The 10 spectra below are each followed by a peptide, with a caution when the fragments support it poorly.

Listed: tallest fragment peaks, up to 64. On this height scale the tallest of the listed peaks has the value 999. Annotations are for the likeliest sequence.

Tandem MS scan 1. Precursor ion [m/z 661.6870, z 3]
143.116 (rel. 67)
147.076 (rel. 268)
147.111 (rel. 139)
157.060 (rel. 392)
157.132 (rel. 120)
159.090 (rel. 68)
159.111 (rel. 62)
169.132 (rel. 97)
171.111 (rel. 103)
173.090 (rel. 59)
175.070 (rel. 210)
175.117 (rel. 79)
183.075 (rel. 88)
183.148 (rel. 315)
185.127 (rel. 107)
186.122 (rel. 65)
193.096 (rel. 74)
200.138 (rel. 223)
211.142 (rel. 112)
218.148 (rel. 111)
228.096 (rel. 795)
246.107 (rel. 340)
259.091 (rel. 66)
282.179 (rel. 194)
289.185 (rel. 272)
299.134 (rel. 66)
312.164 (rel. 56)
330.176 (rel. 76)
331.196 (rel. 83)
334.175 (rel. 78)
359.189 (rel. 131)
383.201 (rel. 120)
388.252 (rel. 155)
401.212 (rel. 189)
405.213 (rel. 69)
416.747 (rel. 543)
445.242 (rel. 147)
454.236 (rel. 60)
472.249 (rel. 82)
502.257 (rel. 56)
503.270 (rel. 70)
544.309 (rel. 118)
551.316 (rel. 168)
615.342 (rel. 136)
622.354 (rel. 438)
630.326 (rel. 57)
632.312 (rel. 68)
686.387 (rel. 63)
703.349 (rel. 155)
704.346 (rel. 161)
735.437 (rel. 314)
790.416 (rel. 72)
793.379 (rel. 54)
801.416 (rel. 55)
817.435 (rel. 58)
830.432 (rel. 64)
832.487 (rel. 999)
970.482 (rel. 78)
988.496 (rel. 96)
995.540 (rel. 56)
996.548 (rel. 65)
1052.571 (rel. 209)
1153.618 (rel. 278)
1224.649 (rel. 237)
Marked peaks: {"143.116": "int. VA-28", "147.076": "a2", "147.111": "y1", "157.060": "b2-18", "157.132": "int. AL-28", "171.111": "int. VA", "173.090": "int. AT", "175.070": "b2", "183.148": "int. PL-28", "185.127": "int. AL", "200.138": "y2-18", "211.142": "int. PL", "218.148": "y2", "228.096": "b3-18", "246.107": "b3", "282.179": "int. PLA", "289.185": "y3", "331.196": "a4", "334.175": "int. AYV", "359.189": "b4", "388.252": "y4", "405.213": "int. AYVA", "416.747": "y8^2", "445.242": "int. YPLA", "544.309": "int. PLAYV", "551.316": "y5", "615.342": "int. PLAYVA", "622.354": "y6", "735.437": "y7", "832.487": "y8", "970.482": "b10-18", "988.496": "b10", "995.540": "y9", "996.548": "y9 M+1", "1052.571": "y10", "1153.618": "y11", "1224.649": "y12"}
Top hit: SSALASK[Glutaryl]ATGYPLAYVAAK
Est. probability: 90%
Alternatives: none found
Precursor error: +1.6 ppm; Organism: Homo sapiens

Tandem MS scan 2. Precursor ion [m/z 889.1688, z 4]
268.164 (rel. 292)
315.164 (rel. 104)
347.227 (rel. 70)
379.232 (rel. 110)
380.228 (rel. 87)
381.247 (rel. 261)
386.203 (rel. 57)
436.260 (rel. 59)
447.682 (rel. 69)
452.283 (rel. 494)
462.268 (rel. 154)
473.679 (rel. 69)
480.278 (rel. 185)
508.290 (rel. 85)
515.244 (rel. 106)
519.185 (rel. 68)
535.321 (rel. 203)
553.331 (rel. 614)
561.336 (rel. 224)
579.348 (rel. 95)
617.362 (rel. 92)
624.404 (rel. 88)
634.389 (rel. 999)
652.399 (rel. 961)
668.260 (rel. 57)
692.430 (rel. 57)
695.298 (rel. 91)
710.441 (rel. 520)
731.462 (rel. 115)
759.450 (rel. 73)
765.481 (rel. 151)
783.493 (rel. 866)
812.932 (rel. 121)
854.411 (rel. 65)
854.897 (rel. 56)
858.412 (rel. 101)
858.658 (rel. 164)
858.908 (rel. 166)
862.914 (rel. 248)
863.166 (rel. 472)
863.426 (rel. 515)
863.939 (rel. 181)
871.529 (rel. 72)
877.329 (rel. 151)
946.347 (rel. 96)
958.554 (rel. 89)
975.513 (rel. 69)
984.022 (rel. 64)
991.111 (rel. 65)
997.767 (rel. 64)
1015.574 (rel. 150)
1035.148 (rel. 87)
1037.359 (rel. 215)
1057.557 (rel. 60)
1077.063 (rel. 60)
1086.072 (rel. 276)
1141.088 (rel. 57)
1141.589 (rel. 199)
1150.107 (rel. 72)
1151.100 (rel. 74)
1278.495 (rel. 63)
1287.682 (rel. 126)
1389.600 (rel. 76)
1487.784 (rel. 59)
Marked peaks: no assignments
Top hit: no reliable match

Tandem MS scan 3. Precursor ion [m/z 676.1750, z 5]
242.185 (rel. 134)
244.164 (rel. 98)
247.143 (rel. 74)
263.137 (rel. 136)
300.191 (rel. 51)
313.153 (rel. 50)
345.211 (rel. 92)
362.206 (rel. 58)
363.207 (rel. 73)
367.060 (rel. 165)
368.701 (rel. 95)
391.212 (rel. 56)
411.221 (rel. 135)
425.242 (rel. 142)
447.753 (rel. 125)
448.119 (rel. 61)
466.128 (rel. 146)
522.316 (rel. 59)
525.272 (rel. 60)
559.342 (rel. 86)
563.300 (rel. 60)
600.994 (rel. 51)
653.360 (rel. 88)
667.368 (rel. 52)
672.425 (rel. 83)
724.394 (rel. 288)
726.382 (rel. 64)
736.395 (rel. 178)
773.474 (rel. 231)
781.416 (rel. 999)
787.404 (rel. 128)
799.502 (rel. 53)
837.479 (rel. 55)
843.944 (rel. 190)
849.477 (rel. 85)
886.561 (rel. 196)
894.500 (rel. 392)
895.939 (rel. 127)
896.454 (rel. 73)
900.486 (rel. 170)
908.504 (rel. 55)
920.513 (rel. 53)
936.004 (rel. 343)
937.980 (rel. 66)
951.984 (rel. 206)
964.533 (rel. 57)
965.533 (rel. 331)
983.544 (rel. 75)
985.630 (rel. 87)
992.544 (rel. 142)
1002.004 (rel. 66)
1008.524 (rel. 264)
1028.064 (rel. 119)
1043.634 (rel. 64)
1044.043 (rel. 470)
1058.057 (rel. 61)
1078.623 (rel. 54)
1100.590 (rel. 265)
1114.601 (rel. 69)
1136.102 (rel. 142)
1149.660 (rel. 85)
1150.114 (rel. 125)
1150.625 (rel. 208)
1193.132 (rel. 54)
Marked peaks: {"300.191": "b3", "391.212": "y6^2", "411.221": "y3", "447.753": "y7^2", "653.360": "y4", "724.394": "y5", "781.416": "y6", "849.477": "y15^2", "894.500": "y7", "965.533": "y8", "983.544": "y26^3", "1058.057": "b19^2", "1078.623": "y9", "1114.601": "b20^2", "1136.102": "y20-17^2", "1149.660": "y10", "1150.114": "b21^2", "1150.625": "b21^2 M+1"}
Top hit: VLSEPNPRPVFGIC[Carbamidomethyl]LGHQLLALAIGAK[Glutaryl]TYK
Est. probability: 35%
Alternatives: none found

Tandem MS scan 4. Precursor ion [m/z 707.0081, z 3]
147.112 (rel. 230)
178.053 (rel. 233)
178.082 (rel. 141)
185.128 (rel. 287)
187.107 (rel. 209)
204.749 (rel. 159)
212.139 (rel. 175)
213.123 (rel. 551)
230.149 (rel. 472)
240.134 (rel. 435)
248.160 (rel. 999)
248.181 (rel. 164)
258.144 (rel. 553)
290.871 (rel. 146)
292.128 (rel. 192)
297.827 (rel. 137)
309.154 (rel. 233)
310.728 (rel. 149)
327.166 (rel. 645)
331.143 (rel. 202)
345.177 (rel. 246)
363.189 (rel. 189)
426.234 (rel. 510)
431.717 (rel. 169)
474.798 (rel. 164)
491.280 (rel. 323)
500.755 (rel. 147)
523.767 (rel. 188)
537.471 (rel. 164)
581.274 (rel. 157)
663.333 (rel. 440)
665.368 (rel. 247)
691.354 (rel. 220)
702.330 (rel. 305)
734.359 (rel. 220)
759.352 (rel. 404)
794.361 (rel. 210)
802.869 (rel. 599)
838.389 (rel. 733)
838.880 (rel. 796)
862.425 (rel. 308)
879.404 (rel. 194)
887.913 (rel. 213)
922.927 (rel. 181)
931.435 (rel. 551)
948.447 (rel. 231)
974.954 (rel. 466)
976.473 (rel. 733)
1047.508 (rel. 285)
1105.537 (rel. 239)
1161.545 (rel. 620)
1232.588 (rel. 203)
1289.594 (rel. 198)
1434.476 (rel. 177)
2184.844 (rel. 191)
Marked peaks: no assignments
Top hit: no reliable match

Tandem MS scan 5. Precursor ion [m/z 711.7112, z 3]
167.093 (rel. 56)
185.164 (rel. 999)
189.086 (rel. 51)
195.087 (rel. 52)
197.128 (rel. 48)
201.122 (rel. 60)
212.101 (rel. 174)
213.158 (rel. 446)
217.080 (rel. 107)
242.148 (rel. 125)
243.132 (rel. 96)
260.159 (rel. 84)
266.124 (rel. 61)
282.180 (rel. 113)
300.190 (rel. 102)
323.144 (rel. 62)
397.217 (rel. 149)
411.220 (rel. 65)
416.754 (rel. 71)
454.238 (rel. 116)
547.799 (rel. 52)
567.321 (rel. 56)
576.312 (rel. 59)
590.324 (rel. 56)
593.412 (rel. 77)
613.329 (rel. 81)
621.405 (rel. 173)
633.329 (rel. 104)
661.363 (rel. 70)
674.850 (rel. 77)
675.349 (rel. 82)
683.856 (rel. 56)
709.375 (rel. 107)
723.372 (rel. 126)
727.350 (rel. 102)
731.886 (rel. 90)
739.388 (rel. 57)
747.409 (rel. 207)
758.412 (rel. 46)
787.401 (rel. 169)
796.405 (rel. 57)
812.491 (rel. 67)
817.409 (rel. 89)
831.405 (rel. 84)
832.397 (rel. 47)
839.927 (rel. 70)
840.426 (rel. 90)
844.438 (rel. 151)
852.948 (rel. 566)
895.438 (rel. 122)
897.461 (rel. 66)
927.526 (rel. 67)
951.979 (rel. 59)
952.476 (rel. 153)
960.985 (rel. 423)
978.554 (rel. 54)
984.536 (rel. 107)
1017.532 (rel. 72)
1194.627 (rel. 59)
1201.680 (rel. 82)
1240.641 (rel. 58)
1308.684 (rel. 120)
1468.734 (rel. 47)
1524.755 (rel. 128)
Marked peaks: {"167.093": "int. GH-28", "185.164": "a2", "189.086": "int. SE-28", "195.087": "int. GH", "197.128": "int. PV", "201.122": "int. LS", "212.101": "int. PN", "213.158": "b2", "217.080": "int. SE", "242.148": "y2-18", "243.132": "y2-17", "260.159": "y2", "266.124": "int. HQ", "282.180": "b3-18", "300.190": "b3", "323.144": "int. GHQ", "397.217": "y3", "411.220": "b4-18", "454.238": "y4", "567.321": "y5", "727.350": "y6", "840.426": "y7", "844.438": "y15-17^2", "852.948": "y15^2", "897.461": "y8", "951.979": "y17-18^2", "952.476": "y17-17^2", "960.985": "y17^2", "1017.532": "y18^2", "1240.641": "y11"}
Top hit: VLSEPNPRPVFGIC[Carbamidomethyl]LGHQL
Est. probability: 99%
Alternatives: none found
Precursor error: -3.9 ppm; Organism: Homo sapiens

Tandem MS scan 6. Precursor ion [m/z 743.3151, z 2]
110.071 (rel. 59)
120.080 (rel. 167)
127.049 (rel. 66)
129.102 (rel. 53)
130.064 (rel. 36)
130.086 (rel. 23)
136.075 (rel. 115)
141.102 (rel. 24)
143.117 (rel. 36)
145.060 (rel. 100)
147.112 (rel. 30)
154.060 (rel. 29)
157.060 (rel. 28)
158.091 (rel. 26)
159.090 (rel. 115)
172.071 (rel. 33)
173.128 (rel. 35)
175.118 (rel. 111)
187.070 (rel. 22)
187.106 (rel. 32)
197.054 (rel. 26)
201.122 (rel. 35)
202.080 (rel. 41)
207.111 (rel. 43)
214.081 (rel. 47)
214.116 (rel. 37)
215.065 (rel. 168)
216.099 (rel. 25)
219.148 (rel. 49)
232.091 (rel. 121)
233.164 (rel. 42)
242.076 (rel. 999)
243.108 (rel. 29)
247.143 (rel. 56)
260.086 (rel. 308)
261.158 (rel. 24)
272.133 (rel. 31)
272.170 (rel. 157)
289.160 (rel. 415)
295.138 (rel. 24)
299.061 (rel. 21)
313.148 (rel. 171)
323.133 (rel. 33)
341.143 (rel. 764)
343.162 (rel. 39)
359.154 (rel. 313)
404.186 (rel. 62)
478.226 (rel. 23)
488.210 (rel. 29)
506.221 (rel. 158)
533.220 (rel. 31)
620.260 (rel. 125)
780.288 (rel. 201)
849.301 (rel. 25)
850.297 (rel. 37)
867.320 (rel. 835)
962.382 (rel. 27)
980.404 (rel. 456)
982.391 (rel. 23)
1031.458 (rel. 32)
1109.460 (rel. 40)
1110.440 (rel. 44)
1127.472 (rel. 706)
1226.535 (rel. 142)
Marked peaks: {"120.080": "imm. F", "145.060": "a1", "158.091": "y1-17", "173.128": "int. LS-28", "175.118": "y1", "187.106": "int. SV", "201.122": "int. LS", "219.148": "int. VF-28", "232.091": "a2", "233.164": "int. FL-28", "242.076": "b2-18", "247.143": "int. VF", "260.086": "b2", "261.158": "int. FL", "272.133": "y2-17", "289.160": "y2", "341.143": "b3-18", "359.154": "b3", "404.186": "y3", "478.226": "a4", "488.210": "b4-18", "506.221": "b4", "620.260": "y5", "780.288": "y6", "850.297": "y7-17", "867.320": "y7", "980.404": "y8", "1109.460": "y9-18", "1110.440": "y9-17", "1127.472": "y9", "1226.535": "y10"}
Top hit: [Carbamidomethyl]-DSVFLSC[Carbamidomethyl]SEDNR
Est. probability: 60%
Alternatives: D[Carbamidomethyl]SVFLSC[Carbamidomethyl]SEDNR - 10%
Positional isomers that this scan does not fully resolve.

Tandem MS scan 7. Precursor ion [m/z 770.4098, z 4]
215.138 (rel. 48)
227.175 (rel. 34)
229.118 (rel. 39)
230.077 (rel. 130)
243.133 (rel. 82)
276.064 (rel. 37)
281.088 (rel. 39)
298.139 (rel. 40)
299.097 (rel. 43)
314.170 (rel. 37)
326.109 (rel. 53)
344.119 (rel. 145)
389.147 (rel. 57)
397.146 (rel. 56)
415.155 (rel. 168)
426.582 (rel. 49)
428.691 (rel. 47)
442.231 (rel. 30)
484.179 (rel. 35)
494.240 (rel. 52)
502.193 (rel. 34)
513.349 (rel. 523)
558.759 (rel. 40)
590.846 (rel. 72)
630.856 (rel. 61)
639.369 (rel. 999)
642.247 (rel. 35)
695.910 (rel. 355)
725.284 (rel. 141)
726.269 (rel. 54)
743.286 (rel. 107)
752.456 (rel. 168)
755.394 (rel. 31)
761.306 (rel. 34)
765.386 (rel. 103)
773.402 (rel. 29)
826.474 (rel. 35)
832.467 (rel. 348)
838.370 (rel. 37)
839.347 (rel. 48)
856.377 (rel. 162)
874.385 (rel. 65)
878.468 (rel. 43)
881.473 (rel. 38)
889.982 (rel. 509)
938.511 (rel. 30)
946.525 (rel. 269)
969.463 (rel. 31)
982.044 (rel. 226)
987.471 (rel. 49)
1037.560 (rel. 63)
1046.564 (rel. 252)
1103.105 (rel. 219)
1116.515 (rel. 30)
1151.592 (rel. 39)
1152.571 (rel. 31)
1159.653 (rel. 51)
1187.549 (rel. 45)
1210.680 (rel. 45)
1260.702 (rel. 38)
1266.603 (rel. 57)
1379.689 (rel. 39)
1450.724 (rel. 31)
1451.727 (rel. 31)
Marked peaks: {"215.138": "int. TL", "227.175": "int. LL", "229.118": "int. LD", "230.077": "b2", "243.133": "int. LE", "276.064": "int. DC[Carbamidomethyl]", "314.170": "int. LEA", "326.109": "b3-18", "344.119": "b3", "389.147": "int. LDC[Carbamidomethyl]", "397.146": "b4-18", "415.155": "b4", "426.582": "y11^3", "442.231": "int. PTDK", "484.179": "b5-18", "502.193": "b5", "513.349": "y4", "590.846": "y10^2", "630.856": "y11-17^2", "639.369": "y11^2", "642.247": "b7-18", "695.910": "y12^2", "743.286": "b8-18", "752.456": "y13^2", "761.306": "b8", "826.474": "y7", "832.467": "y14^2", "856.377": "b9-18", "874.385": "b9", "881.473": "y15-17^2", "889.982": "y15^2", "946.525": "y16^2", "969.463": "b10-18", "982.044": "y17^2", "987.471": "b10", "1037.560": "y18-18^2", "1046.564": "y18^2", "1103.105": "y19^2", "1116.515": "b11", "1159.653": "y20^2", "1187.549": "b12", "1260.702": "y22^2"}
Top hit: [Carbamidomethyl]-DGNASGTTLLEALDC[Carbamidomethyl]ILPPTRPTDKPLR
Est. probability: 30%
Alternatives: D[Carbamidomethyl]GNASGTTLLEALDC[Carbamidomethyl]ILPPTRPTDKPLR - 5%
Positional isomers that this scan does not fully resolve.

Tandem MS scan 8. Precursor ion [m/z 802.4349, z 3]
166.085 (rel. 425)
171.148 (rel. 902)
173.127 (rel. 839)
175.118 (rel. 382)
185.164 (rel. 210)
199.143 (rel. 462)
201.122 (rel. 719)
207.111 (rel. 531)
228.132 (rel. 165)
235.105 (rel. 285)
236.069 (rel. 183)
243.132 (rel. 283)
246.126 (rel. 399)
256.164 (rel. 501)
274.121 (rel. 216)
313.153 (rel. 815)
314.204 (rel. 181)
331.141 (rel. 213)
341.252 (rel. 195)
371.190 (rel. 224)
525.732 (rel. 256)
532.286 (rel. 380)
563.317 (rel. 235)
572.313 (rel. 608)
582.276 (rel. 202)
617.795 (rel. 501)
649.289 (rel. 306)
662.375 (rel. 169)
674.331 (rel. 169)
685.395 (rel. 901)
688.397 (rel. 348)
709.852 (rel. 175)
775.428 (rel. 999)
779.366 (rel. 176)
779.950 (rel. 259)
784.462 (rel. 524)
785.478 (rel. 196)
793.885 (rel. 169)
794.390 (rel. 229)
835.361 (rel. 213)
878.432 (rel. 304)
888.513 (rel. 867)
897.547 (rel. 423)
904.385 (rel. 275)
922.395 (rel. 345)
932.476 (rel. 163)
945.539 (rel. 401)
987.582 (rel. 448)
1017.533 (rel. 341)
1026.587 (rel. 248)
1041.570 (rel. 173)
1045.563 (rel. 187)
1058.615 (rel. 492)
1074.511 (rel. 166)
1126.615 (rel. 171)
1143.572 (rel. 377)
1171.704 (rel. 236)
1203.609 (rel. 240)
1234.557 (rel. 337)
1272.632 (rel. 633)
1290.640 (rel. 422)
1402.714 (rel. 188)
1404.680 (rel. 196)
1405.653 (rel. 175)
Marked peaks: {"175.118": "y1", "246.126": "a2", "256.164": "int. ALA", "274.121": "b2", "331.141": "b3", "525.732": "b8^2", "582.276": "b9^2", "617.795": "b10^2", "674.331": "b11^2", "688.397": "y6", "709.852": "b12^2", "775.428": "y7", "888.513": "y8", "904.385": "b7-18", "922.395": "b7", "987.582": "y9", "1058.615": "y10", "1171.704": "y11", "1234.557": "b10"}
Top hit: C[Carbamidomethyl]LGFSDK[Glutaryl]QIALAVLSTELAVR
Est. probability: 85%
Alternatives: none found
Precursor error: +6.5 ppm; Organism: Homo sapiens

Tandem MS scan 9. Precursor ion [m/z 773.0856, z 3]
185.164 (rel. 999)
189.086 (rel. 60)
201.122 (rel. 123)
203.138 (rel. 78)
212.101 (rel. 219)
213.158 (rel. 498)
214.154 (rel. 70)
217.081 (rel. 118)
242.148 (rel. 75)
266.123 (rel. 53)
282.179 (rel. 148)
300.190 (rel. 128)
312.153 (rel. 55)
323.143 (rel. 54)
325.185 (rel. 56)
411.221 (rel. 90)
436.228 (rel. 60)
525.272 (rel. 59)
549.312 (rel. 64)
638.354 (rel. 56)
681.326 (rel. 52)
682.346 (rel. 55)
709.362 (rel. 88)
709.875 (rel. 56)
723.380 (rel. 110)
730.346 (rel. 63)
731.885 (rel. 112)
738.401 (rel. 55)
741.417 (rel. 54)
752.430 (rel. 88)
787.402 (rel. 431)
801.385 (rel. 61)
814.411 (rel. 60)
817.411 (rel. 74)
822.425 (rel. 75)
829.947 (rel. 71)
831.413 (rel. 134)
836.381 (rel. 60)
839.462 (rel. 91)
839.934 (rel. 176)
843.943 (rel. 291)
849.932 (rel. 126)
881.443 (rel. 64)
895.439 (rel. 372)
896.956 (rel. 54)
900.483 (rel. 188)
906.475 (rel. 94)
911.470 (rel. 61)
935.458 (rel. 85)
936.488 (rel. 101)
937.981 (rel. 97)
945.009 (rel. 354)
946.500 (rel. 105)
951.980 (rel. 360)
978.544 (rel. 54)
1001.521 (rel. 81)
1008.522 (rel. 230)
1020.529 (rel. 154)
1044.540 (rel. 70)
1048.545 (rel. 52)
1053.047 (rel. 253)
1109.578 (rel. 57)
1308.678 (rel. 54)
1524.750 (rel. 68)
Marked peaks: {"185.164": "a2", "203.138": "y2", "213.158": "b2", "282.179": "b3-18", "300.190": "b3", "323.143": "int. GHQ", "411.221": "b4-18", "436.228": "int. LGHQ", "638.354": "y6", "839.462": "y15^2", "911.470": "y8", "936.488": "y17-17^2", "945.009": "y17^2", "1001.521": "b18^2", "1044.540": "y19-17^2", "1053.047": "y19^2", "1109.578": "y20^2"}
Top hit: VLSEPNPRPVFGIC[Carbamidomethyl]LGHQLLA
Est. probability: 90%
Alternatives: none found
Precursor error: -2.7 ppm; Organism: Homo sapiens

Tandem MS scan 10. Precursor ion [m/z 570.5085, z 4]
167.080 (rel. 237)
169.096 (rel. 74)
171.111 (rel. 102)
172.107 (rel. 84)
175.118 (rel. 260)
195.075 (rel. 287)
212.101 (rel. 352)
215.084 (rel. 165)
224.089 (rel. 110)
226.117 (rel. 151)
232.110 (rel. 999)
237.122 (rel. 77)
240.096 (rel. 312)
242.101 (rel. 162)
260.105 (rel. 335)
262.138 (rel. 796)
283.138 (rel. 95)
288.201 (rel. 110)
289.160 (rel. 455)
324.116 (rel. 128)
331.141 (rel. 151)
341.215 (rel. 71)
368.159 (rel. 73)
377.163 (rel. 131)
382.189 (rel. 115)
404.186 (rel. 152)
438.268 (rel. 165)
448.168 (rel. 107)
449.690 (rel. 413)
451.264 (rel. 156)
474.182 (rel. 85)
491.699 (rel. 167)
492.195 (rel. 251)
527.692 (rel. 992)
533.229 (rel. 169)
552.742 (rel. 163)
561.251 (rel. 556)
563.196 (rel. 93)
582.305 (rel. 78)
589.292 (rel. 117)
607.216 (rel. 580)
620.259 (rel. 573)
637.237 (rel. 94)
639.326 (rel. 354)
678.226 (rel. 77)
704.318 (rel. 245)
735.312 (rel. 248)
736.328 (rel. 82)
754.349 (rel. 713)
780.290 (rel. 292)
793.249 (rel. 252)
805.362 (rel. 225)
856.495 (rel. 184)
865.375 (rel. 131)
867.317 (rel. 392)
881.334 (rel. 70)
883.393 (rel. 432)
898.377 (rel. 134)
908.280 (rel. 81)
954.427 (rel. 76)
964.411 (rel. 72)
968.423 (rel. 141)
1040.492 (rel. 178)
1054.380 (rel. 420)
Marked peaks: {"175.118": "y1", "232.110": "a2", "260.105": "b2", "289.160": "y2", "331.141": "b3", "404.186": "y3", "533.229": "y4", "620.259": "y5", "780.290": "y6", "865.375": "b16-17^2", "867.317": "y7"}
Top hit: C[Carbamidomethyl]VAASPHKDSVFLSC[Carbamidomethyl]SEDNR
Est. probability: 90%
Alternatives: none found
Precursor error: -2.5 ppm; Organism: Homo sapiens

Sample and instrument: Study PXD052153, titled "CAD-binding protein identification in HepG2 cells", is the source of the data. In terms of species, the sample is from Homo sapiens. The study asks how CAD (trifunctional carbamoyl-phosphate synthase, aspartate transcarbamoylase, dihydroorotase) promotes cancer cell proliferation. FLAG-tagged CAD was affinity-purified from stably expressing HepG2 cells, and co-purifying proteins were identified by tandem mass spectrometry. Protease: trypsin. Instrument and fragmentation method: Q Exactive, HCD.